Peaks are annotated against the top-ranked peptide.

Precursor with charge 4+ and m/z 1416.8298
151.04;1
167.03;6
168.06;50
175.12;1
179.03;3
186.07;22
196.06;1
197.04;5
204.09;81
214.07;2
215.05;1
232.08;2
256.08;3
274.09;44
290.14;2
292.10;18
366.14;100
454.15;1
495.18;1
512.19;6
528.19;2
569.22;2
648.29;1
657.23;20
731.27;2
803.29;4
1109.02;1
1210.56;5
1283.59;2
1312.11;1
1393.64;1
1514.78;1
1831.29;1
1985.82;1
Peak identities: no assignments
Proposed peptide: not identified
Measured neutral mass: 5663.290 Da

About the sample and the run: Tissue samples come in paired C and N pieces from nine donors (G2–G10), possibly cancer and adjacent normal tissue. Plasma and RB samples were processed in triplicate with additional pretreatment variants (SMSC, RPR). Proteolytic enzyme: trypsin. The experiment used HCD for fragmentation.